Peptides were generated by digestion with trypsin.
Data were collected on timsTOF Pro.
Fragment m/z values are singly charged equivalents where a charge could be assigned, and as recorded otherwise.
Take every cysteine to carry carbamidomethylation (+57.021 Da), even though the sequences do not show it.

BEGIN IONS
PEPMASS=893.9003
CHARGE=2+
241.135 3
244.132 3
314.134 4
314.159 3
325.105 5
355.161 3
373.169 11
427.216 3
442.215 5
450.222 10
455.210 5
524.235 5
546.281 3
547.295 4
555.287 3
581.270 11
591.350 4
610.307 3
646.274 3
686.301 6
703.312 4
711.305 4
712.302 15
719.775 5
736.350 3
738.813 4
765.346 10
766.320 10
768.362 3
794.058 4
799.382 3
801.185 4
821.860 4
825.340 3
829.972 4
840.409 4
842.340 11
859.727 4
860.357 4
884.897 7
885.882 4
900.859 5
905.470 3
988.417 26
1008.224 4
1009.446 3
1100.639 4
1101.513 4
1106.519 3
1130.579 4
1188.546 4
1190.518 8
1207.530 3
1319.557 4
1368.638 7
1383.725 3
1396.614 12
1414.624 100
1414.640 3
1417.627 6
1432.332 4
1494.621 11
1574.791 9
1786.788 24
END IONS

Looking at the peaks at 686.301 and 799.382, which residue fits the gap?
Measured gap 113.081 versus residue mass 113.084: a match to leucine or isoleucine (L/I).

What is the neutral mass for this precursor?
Evaluating 2 × (m/z − 1.00728) gives 1785.786 Da.

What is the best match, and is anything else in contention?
{"GSLDPESIFEMMESSK": 0.99}

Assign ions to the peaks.
314.134: int PES; 355.161: b4-H2O; 373.169: b4; 450.222: y4; 581.270: y5; 686.301: b7; 712.302: y6; 799.382: b8; 821.860: y14++; 884.897: precursor-H2O++; 988.417: y8; 1101.513: y9; 1188.546: y10; 1319.557: b12-H2O; 1396.614: y12-H2O; 1414.624: y12; 1786.788: precursor